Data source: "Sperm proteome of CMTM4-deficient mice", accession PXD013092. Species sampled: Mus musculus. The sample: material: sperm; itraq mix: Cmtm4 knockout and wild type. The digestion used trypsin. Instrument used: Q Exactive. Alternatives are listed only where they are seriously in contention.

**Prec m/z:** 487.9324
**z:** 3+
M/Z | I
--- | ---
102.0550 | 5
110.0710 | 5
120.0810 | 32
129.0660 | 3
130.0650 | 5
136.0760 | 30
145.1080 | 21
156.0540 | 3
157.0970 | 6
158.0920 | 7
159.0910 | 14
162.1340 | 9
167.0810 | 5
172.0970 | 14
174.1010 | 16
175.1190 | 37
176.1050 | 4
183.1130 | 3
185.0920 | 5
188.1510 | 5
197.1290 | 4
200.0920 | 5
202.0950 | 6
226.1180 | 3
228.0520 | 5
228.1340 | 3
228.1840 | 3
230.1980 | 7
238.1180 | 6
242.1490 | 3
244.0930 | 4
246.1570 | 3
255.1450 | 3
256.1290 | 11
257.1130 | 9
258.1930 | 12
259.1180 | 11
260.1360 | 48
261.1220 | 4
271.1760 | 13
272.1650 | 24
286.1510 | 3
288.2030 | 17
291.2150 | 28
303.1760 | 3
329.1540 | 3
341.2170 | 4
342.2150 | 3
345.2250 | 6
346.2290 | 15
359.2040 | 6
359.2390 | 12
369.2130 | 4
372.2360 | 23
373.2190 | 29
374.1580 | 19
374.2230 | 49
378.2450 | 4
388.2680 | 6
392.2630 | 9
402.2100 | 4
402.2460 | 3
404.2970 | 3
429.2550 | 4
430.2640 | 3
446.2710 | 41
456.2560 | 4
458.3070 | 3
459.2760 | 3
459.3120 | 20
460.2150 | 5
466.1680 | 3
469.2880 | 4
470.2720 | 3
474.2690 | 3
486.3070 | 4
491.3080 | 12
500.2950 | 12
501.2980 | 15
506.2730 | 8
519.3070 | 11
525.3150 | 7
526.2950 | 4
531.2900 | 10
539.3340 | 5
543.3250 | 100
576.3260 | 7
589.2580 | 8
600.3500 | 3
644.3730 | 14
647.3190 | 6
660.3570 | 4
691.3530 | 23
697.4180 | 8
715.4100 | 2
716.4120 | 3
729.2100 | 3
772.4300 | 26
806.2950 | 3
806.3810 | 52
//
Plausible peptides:
- (itraq4)-LNFGDDIPSALR: high, 99%
Elemental formula: C62[13C]3H104N17[15N]O20
Monoisotopic mass: 1460.7745 Da
Precursor error: +0.6 ppm
Explained intensity: 46%
Backbone bonds with an ion: 11 of 11
Organism: Mus musculus
Order taken from the database: none
What each peak is: 120.08 is Imm-F, 145.11 is intact tag, 157.10 is internal-PS-28, 158.09 is y1-17, 167.08 is internal-PS-18, 175.12 is y1, 185.09 is internal-PS, 230.20 is a1, 238.12 is internal-PSA-18, 256.13 is internal-PSA, 258.19 is b1, 271.18 is y2-17, 272.17 is y5^2, 288.20 is y2, 342.22 is y3-17, 359.24 is y3, 369.21 is internal-IPSA, 372.24 is b2, 446.27 is y4, 491.31 is a3, 501.30 is b3-18, 519.31 is b3, 525.32 is y5-18, 526.30 is y5-17, 543.33 is y5, 576.33 is b4, 691.35 is b5, 806.38 is b6